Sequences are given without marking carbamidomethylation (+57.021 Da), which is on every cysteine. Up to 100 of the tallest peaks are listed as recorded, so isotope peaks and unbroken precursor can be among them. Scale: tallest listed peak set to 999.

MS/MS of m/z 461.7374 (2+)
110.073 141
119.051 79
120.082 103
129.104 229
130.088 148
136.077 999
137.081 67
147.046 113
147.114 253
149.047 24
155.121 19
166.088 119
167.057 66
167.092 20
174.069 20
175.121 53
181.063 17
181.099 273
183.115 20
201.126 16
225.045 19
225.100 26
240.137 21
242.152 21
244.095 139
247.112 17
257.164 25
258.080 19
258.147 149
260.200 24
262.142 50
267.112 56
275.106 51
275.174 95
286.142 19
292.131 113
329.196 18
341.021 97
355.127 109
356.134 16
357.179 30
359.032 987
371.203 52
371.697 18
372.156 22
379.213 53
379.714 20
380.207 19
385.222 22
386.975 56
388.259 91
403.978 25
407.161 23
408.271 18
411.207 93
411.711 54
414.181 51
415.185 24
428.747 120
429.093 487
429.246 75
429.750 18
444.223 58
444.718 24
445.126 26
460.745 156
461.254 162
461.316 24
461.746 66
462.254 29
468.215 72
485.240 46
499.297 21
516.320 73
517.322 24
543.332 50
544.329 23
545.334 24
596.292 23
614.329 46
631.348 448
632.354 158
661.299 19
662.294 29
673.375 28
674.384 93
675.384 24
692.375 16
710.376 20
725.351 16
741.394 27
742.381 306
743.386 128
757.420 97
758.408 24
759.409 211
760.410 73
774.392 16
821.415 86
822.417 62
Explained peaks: 129.10 is y1-H2O | 130.09 is y1-NH3 | 136.08 is Imm-Y | 137.08 is Imm-Y 13C | 147.11 is y1 | 257.16 is y2-H2O | 258.15 is y2-NH3 | 275.11 is b2-NH3 | 275.17 is y2 | 292.13 is b2 | 357.18 is int DQL | 371.20 is y6-H2O(2+) | 371.70 is y6-NH3(2+) | 372.16 is int QDQ | 380.21 is y6(2+) | 388.26 is y3 | 407.16 is b3 | 485.24 is int QDQL | 499.30 is y4-NH3 | 516.32 is y4 | 517.32 is y4 13C | 631.35 is y5 | 632.35 is y5 13C | 741.39 is y6-H2O | 742.38 is y6-NH3 | 743.39 is y6-NH3 13C | 759.41 is y6 | 760.41 is y6 13C
Call: YQDQLQK
Match confidence: 99%
Monoisotopic mass: 921.4556 Da | Error: +5.0 ppm | Share of listed intensity explained: 43% | Backbone bonds with an ion: 6 of 6 | From protein: Torsin-1B (TOR1B, O14657) | Location: 154-160 | Species: Homo sapiens

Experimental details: Organism(s): Homo sapiens. These are HCD spectra.